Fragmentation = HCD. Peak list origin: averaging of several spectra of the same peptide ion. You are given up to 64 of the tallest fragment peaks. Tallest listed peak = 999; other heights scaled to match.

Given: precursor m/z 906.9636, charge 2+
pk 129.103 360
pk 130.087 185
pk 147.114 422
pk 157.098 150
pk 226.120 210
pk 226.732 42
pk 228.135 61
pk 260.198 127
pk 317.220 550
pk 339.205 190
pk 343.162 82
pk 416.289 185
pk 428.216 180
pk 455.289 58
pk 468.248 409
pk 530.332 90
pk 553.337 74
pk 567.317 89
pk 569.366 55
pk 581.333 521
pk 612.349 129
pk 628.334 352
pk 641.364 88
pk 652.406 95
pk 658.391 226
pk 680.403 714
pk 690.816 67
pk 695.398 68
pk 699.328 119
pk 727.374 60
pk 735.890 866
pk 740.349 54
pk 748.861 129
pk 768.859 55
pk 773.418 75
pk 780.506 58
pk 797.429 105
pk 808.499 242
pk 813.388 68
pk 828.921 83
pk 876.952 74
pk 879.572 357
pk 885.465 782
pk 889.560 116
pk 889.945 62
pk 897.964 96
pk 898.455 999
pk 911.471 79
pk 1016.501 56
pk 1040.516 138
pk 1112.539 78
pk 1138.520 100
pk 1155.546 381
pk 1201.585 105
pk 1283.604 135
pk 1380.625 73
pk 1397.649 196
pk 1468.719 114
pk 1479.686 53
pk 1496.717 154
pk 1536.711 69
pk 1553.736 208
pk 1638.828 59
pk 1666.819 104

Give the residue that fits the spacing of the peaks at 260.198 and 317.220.
Observed 57.022, residue mass 57.021, matched to glycine (G).

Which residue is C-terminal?
That is lysine (K).

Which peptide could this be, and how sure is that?
1) [Carbamyl]-LADLRGQNEDQNVGIK	99%

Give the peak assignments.
a1 129.103; y1-NH3 130.087; y1 147.114; b1 157.098; b2 228.135; y2 260.198; y3 317.220; b3 343.162; y4 416.289; y5 530.332; b5 612.349; y6-NH3 641.364; y6 658.391; b12-NH3++ 690.816; b12++ 699.328; y13-NH3++ 727.374; y13++ 735.890; b13-NH3++ 740.349; b13++ 748.861; b14-NH3++ 768.859; y7 773.418; b7 797.429; y15++ 828.921; parent-H2O++ 897.964; parent-NH3++ 898.455; b8 911.471; y9 1016.501; b9 1040.516; b10-NH3 1138.520; b10 1155.546; y11 1201.585; b11 1283.604; b12-NH3 1380.625; b12 1397.649; a13 1468.719; b13-NH3 1479.686; b13 1496.717; b14-NH3 1536.711; b14 1553.736; y15-H2O 1638.828; b15 1666.819

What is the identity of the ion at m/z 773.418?
The peak at m/z 773.418 is y7: the last 7 residues (DQNVGIK), charge 1+.

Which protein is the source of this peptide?
Chaperonin GroEL (groEL, P0A6F5), residues 426 to 441.